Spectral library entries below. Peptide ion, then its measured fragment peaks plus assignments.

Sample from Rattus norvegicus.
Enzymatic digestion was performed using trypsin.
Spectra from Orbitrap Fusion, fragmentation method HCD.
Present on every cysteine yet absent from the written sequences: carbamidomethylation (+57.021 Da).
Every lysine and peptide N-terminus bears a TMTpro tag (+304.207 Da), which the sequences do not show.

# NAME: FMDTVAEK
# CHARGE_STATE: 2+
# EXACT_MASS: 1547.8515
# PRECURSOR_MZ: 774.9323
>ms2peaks
120.081 / 73 <F immonium>
147.113 / 33
173.150 / 51
175.119 / 53
175.157 / 39
179.170 / 43
230.170 / 626
232.177 / 111
233.180 / 162
248.194 / 67
258.145 / 34
304.230 / 56
305.214 / 517 <cleaved tag>
323.225 / 42
330.111 / 40 <internal-MDT-H2O>
348.122 / 25 <internal-MDT>
388.288 / 162
390.303 / 54
404.283 / 37
418.298 / 28
422.237 / 26
424.288 / 480 <a1>
429.180 / 29
450.316 / 26
451.320 / 841 <y1>
452.283 / 893 <b1>
555.328 / 83 <a2>
562.353 / 81 <y2-H2O>
580.362 / 352 <y2>
583.323 / 249 <b2>
601.332 / 26
633.389 / 27 <y3-H2O>
651.399 / 614 <y3>
697.346 / 32
698.350 / 1000 <b3>
750.467 / 151 <y4>
755.371 / 113
755.408 / 37
771.403 / 67 <a4>
781.387 / 152 <b4-H2O>
799.398 / 520 <b4>
826.444 / 36
851.516 / 226 <y5>
852.460 / 44
854.437 / 46
870.472 / 142 <a5>
880.456 / 166 <b5-H2O>
898.466 / 383 <b5>
966.542 / 83 <y6>
969.503 / 291 <b6>
1097.584 / 94 <y7>
1098.540 / 177 <b7>
1116.555 / 41
1244.649 / 41
1319.692 / 40
1371.705 / 32
1374.716 / 37
1376.718 / 39
1387.723 / 55
1388.722 / 115
1390.732 / 85
1391.733 / 144
1392.734 / 161
1393.738 / 187
Certainty: very strong, 99%

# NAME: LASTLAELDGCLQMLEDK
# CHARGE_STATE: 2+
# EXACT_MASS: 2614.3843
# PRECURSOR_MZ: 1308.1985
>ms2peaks
152.134 / 47
152.381 / 40
158.093 / 40
161.042 / 42
163.407 / 39
168.428 / 46
173.083 / 40
173.498 / 765
173.503 / 264
181.773 / 45
193.118 / 43
201.087 / 42 <internal-AE>
201.167 / 49
230.170 / 383
232.177 / 63
233.180 / 114
250.006 / 46
261.067 / 47
305.214 / 592 <cleaved tag>
331.555 / 52
375.414 / 50
388.288 / 128
390.304 / 404 <a1>
418.298 / 1000 <b1>
451.320 / 902 <y1>
461.340 / 73 <a2>
489.335 / 608 <b2>
496.295 / 76
510.761 / 48
552.834 / 52
558.356 / 96 <b3-H2O>
566.346 / 485 <y2>
576.368 / 398 <b3>
612.029 / 60
638.720 / 53
652.070 / 49
659.404 / 196 <b4-H2O>
677.381 / 67 <y3-H2O>
677.415 / 442 <b4>
695.389 / 302 <y3>
720.310 / 58
723.688 / 52
762.502 / 121 <a5>
772.489 / 207 <b5-H2O>
790.499 / 362 <b5>
808.473 / 271 <y4>
861.536 / 331 <b6>
939.513 / 329 <y5>
990.577 / 318 <b7>
1006.118 / 54
1061.112 / 55
1067.573 / 64 <y6>
1068.574 / 64 <y6 M+1>
1077.386 / 51
1103.663 / 76 <b8>
1116.979 / 60
1218.689 / 160 <b9>
1219.694 / 234 <b9 M+1>
1282.714 / 55
1324.429 / 52
1325.955 / 57
1341.684 / 62
1397.704 / 98 <y9>
1398.701 / 103 <y9 M+1>
Certainty: very strong, 99%

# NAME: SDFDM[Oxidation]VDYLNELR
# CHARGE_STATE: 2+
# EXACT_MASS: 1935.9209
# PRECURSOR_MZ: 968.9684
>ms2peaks
136.076 / 97 <Y immonium>
158.092 / 66 <y1-NH3>
173.499 / 914
173.503 / 49
175.119 / 352 <y1>
227.103 / 54
230.170 / 198
244.093 / 52
288.203 / 383 <y2>
305.214 / 153 <cleaved tag>
357.177 / 57 <internal-LNE>
361.183 / 98
388.288 / 60
392.246 / 168 <b1>
417.245 / 77 <y3>
425.293 / 50
434.257 / 66
451.319 / 164
452.282 / 107
458.705 / 72
476.241 / 51
507.273 / 326 <b2>
514.262 / 119 <y4-NH3>
521.289 / 130
548.372 / 115
565.366 / 66
566.370 / 81
566.753 / 74
585.299 / 191
592.363 / 83
620.356 / 90
626.347 / 59 <a3>
644.373 / 49 <y5>
645.425 / 255
694.408 / 48
695.412 / 155
741.375 / 59 <a4>
748.362 / 78
769.368 / 404 <b4>
780.500 / 55
807.435 / 810 <y6>
808.495 / 132
852.402 / 80 <b5-CH4SO>
897.463 / 115
922.463 / 57 <y7>
936.967 / 1000 <p-CH4SO²⁺>
961.454 / 64
994.522 / 57
1019.516 / 54
1021.529 / 101 <y8>
1066.499 / 181 <b7-CH4SO>
1104.567 / 326 <y9-CH4SO>
1116.142 / 52
1130.497 / 91 <b7>
1219.591 / 64 <y10-CH4SO>
1366.661 / 139 <y11-CH4SO>
1579.090 / 50
1602.688 / 51
1644.774 / 59
1700.787 / 103
1711.790 / 104
1712.790 / 164
1715.802 / 104
1717.810 / 233
Certainty: very strong, 99%